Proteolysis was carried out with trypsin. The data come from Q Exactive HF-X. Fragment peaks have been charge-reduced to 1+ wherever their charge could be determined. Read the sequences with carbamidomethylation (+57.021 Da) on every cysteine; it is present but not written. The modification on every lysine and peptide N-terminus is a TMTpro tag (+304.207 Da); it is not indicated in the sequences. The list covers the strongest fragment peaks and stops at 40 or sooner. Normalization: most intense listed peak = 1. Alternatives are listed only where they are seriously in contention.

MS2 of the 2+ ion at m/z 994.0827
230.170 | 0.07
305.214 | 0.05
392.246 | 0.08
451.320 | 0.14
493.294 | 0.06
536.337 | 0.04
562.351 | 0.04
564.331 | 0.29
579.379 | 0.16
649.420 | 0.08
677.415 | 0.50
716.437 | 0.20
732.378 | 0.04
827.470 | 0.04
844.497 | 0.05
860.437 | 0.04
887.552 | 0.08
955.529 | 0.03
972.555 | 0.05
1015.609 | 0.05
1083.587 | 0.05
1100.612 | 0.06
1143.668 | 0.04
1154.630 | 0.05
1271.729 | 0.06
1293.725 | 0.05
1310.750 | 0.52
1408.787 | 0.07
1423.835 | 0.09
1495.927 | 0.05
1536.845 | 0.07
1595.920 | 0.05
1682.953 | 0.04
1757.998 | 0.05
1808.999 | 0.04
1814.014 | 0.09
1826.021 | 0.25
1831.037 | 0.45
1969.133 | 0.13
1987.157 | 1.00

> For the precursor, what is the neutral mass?
1986.151 Da, found by subtracting 1.00728 from the m/z and multiplying the difference by 2.

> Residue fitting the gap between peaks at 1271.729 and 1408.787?
The observed gap, 137.058, agrees with the residue mass of histidine (H), 137.059.

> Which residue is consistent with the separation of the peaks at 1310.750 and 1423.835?
The residue matching the gap of 113.085 is leucine or isoleucine (L/I), residue mass 113.084.

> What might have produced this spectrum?
STALPIQQQHQK, 0.99

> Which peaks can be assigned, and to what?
[(451.320, "y1"), (579.379, "y2"), (716.437, "y3"), (844.497, "y4"), (972.555, "y5"), (1100.612, "y6"), (1310.750, "y8"), (1423.835, "y9"), (1595.920, "y11"), (392.246, "b1"), (493.294, "b2"), (564.331, "b3"), (677.415, "b4"), (887.552, "b6"), (1015.609, "b7"), (1143.668, "b8"), (1271.729, "b9"), (1408.787, "b10"), (1536.845, "b11"), (562.351, "y2-NH3"), (827.470, "y4-NH3"), (955.529, "y5-NH3"), (1083.587, "y6-NH3"), (1293.725, "y8-NH3"), (536.337, "a3"), (649.420, "a4"), (1987.157, "prec"), (732.378, "internal-PIQQQH"), (305.214, "cleaved tag")]

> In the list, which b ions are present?
b1, b2, b3, b4, b6, b7, b8, b9, b10 and b11.

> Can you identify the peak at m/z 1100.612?
The signal at m/z 1100.612 is annotated y6: the last 6 residues (QQQHQK), charge 1+.